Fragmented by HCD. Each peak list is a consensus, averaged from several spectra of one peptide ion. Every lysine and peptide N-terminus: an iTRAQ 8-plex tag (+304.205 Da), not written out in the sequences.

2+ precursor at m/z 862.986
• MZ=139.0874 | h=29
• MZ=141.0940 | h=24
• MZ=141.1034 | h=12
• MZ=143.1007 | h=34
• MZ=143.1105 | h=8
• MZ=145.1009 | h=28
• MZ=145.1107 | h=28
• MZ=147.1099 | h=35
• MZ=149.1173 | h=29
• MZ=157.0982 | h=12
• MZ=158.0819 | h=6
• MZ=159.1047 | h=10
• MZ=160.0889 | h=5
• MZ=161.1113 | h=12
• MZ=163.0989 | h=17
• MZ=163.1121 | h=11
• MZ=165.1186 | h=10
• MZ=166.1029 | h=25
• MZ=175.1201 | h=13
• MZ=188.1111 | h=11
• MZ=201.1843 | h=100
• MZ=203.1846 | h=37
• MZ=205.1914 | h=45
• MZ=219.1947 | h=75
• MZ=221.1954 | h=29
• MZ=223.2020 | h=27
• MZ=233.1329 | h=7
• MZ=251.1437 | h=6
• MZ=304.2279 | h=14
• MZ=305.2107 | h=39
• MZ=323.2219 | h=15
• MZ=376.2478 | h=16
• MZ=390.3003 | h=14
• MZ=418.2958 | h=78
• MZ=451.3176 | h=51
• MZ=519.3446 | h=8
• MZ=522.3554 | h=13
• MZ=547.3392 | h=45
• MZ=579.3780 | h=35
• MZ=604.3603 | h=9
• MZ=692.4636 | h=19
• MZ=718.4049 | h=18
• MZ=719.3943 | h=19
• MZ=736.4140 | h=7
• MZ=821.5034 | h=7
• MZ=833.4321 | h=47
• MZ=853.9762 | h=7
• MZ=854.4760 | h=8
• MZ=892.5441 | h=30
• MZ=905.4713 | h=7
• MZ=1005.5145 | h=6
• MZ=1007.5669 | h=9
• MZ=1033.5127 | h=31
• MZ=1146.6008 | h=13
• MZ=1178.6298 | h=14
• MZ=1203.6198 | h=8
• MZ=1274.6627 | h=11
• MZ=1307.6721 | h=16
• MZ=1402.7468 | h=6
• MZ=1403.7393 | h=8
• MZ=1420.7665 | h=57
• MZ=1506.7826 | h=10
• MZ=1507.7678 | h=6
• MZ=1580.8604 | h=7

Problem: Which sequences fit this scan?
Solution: LEGNN[Deamidated]AELGAK
Est. probability: 98%

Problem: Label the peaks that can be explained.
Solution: 451.32 is y1+, 522.36 is y2+, 579.38 is y3+, 692.46 is y4+, 821.50 is y5+, 892.54 is y6+, 1007.57 is y7+, 1178.63 is y9+, 1307.67 is y10+, 418.30 is b1+, 547.34 is b2+, 604.36 is b3+, 718.40 is b4+, 833.43 is b5+, 1033.51 is b7+, 1146.60 is b8+, 1203.62 is b9+, 1274.66 is b10+, 390.30 is a1+, 519.34 is a2+, 1005.51 is a7+, 853.98 is p-H2O++, 854.48 is p-NH3++, 305.21 is cleaved tag

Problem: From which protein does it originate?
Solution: Succinate--CoA ligase [ADP-forming] subunit beta (sucC, P0A836), residues 349 to 359.

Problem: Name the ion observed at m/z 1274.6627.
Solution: Identity of m/z 1274.6627: b10+ - the first 10 residues (LEGNNAELGA), charge 1+.

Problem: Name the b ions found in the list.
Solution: b1, b2, b3, b4, b5, b7, b8, b9 and b10.